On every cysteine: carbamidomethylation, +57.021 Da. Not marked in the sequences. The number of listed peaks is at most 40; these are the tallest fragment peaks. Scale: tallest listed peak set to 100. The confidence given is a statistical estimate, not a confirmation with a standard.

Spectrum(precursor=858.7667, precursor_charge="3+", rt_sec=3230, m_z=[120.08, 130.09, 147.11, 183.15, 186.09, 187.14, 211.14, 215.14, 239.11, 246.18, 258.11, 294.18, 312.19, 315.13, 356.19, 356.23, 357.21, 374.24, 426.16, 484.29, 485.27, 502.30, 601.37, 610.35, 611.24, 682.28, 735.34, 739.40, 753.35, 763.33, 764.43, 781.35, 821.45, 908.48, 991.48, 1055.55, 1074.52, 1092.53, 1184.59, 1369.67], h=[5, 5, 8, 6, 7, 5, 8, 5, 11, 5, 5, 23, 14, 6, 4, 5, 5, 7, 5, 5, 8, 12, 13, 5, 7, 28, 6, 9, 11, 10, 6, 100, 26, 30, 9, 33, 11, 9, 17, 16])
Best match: THT(+27.99)QDAVPLTLGQEFSGYVQQVK
Certainty: more likely than not
Other candidates: (+27.99)-THTQDAVPLTLGQEFSGYVQQVK, less likely
The doubt is over which residue is modified.
Protein: Fumarate hydratase, mitochondrial (FH, P07954)
Position in protein: 234-256
Neutral mass: 2573.278 Da
Peak identities (top candidate):
| m/z | ion |
|---|---|
| 147.11 | y1 |
| 246.18 | y2 |
| 374.24 | y3 |
| 502.30 | y4 |
| 601.37 | y5 |
| 764.43 | y6 |
| 821.45 | y7 |
| 908.48 | y8 |
| 1055.55 | y9 |
| 1184.59 | y10 |
| 1369.67 | y12 |
| 239.11 | b2 |
| 611.24 | b5 |
| 682.28 | b6 |
| 781.35 | b7 |
| 991.48 | b9 |
| 1092.53 | b10 |
| 130.09 | y1-NH3 |
| 356.23 | y3-H2O |
| 357.21 | y3-NH3 |
| 484.29 | y4-H2O |
| 485.27 | y4-NH3 |
| 763.33 | b7-H2O |
| 1074.52 | b10-H2O |
| 753.35 | a7 |
| 183.15 | int PL-CO |
| 186.09 | int GQ |
| 187.14 | int LT-CO |
| 211.14 | int PL |
| 215.14 | int LT |
| 258.11 | int T(+27.99)Q |
| 294.18 | int PLT-H2O |
| 312.19 | int PLT |
| 315.13 | int QDA |
| 356.19 | int VQQ |
| 610.35 | int PLTLGQ |
| 120.08 | imm(F) |

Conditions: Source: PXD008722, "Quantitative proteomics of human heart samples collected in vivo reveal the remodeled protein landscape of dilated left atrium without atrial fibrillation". Material from Homo sapiens was analysed. Conditions of this sample: material: right atrium biopsy; clinical group: mitral valve regurgitation; fraction: 1. The protease used was trypsin. Acquired on Q Exactive with HCD.